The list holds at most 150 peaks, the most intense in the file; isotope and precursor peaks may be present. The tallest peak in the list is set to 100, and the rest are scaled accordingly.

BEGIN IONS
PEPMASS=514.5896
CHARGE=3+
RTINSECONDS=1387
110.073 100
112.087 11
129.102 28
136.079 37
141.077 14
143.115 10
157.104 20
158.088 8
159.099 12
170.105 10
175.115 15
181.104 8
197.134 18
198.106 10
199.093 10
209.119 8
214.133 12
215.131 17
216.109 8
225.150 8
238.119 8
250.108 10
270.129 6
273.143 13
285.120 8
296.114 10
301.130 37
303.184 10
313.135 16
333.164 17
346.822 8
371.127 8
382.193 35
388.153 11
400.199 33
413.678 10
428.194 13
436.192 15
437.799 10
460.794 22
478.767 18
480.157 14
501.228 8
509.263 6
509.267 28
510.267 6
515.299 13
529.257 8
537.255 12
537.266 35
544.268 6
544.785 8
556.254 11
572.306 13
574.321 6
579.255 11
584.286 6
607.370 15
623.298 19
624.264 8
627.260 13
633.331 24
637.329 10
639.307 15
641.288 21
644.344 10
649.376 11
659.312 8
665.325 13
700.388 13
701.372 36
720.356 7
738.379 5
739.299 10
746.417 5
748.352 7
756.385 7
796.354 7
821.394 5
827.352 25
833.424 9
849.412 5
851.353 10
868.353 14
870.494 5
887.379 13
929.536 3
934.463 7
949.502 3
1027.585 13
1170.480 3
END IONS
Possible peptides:
#1 HYVHAGMISQDGVK (high)
Mods: none; Formula: C67H104N20O20S; Calculated mass: 1540.7456 Da; Precursor error: +0.9 ppm; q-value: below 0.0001; Protein: L-cysteine:1D-myo-inositol 2-amino-2-deoxy-alpha-D-glucopyranoside ligase (mshC, Q8NQC4); Residues: 265-278; Taxon: Corynebacterium glutamicum; Stretches of unproven order: H1-Y2, S9-K14
Fragment ions:
- y6, 633.331
- y7, 746.417
- y9, 934.463
- b2, 301.130
- b3, 400.199
- b4, 537.255
- b6, 665.325
- b6(2+), 333.164
- b7, 796.354
- y1-18, 129.102
- y5-17, 529.257
- b3-18, 382.193
- a4, 509.263
- imm. H, 110.073
- imm. Y, 136.079

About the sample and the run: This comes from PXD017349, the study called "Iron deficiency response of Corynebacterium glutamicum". The sample was prepared from Corynebacterium glutamicum ATCC 13032. The study examines how the soil bacterium Corynebacterium glutamicum adjusts its proteome to iron limitation during growth in glucose minimal medium. Wild-type cells were grown with regular (36 µM) or low (1 µM) iron in biological triplicates, with technical replicates, and harvested in late exponential phase. They were analysed by shotgun nanoLC-MS/MS and SWATH-MS quantification. Experimental condition: strain: ATCC 13032; genotype: wild type; material: cells; medium: glucose minimal medium; time: late exponential phase; treatment: regular iron; dose: 36 µM iron. Digestion of the proteins employed trypsin. Instrument for these spectra: TripleTOF 6600.